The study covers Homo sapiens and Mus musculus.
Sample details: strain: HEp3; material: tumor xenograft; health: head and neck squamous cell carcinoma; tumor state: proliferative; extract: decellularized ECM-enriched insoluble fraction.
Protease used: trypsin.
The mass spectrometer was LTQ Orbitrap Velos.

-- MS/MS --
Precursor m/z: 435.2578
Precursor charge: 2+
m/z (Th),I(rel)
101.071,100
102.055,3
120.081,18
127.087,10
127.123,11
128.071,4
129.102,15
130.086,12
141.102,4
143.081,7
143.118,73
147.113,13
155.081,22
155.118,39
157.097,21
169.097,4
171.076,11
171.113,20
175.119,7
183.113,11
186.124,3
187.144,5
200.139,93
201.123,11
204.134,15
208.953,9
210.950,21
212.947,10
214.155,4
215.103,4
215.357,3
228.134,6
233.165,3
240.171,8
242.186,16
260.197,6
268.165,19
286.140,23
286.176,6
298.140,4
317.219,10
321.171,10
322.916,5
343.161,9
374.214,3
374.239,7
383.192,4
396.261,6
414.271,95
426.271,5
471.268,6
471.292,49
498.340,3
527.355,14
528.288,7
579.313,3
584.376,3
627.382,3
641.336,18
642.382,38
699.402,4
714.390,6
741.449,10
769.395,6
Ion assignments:
- a1, 101.071
- internal PG-CO, 127.087
- y1-H2O, 129.102
- y1-NH3, 130.086
- internal GL-CO, 143.118
- y1, 147.113
- internal PG, 155.081
- internal GL, 171.113
- a2, 200.139
- internal VD, 215.103
- b2, 228.134
- y2-H2O, 242.186
- y2, 260.197
- internal IPG, 268.165
- y3, 317.219
- b3, 343.161
- internal DIPG, 383.192
- y4-H2O, 396.261
- y4, 414.271
- y5, 527.355
- y6, 642.382
- y7, 741.449
Hits:
1) (+57.02)-AVDIPGLK (fairly confident)
Mods: carbamidomethylation on the N-terminus
Calculated mass: 868.5018 Da
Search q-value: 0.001
Order taken from the database: none